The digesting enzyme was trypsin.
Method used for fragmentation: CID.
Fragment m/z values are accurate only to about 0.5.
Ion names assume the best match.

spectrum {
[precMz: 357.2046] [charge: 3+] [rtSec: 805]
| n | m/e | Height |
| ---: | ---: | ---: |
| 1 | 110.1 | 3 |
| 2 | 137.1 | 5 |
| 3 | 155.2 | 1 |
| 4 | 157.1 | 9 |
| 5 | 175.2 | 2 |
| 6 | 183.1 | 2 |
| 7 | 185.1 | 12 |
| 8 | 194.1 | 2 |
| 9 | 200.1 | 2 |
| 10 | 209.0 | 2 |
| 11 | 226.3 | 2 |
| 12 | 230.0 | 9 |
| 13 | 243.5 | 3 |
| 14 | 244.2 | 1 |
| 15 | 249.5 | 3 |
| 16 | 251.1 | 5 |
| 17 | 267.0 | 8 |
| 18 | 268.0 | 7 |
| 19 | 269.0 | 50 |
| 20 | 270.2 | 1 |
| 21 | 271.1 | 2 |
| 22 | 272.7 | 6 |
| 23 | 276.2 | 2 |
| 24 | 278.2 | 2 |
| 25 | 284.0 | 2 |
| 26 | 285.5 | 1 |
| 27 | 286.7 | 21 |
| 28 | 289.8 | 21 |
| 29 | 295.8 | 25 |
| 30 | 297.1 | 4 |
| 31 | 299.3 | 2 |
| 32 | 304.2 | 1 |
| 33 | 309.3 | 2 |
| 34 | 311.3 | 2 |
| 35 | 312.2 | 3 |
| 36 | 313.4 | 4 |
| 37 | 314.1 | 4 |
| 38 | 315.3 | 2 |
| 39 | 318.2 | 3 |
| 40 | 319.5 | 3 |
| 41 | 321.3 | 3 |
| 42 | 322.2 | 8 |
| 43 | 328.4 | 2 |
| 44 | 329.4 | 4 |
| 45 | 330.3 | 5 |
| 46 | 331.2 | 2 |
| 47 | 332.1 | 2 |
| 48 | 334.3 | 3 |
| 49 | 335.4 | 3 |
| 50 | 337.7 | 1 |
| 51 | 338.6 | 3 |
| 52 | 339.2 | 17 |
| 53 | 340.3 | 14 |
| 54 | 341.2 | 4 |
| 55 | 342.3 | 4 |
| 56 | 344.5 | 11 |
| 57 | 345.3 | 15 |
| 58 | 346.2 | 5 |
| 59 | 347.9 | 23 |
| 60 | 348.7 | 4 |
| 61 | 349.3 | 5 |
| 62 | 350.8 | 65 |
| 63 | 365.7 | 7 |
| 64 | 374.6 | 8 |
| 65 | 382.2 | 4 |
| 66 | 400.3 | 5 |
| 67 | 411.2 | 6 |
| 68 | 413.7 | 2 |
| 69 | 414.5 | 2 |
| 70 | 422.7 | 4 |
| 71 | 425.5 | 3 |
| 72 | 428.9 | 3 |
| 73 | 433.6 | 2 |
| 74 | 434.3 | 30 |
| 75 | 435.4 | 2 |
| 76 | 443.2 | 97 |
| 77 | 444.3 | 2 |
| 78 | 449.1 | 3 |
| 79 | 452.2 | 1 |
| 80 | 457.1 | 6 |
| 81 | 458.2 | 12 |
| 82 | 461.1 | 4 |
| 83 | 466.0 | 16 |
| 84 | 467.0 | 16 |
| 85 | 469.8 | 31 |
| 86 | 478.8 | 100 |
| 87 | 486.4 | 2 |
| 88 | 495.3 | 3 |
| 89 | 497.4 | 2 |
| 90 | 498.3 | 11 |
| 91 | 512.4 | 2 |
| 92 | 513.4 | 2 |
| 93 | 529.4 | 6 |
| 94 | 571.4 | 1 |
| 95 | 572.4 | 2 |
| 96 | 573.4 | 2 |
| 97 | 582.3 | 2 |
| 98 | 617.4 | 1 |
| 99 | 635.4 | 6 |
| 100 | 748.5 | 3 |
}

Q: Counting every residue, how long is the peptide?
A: The peptide is 10 residues long.

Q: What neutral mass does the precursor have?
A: 1068.592 Da, obtained as 3 × (m/z − 1.00728).

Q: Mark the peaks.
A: 411.2 [y4], 498.3 [y5 +S], 635.4 [y6 +H], 748.5 [y7 +L], 443.2 [y8²⁺ +H], 478.8 [y9²⁺ +A], 185.1 [b2 +IA], 572.4 [b5 +HLH], 286.7 [b5²⁺], 458.2 [b9²⁺], 434.3 [y8-H2O²⁺], 469.8 [y9-H2O²⁺], 157.1 [a2], 110.1 [H immonium]

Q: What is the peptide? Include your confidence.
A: IAHLHSANAK[Label:13C(6)15N(2)] - 99%

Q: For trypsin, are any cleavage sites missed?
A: No.

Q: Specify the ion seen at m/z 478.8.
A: The peak at m/z 478.8 is y9²⁺: the last 9 residues (AHLHSANAK), charge 2+.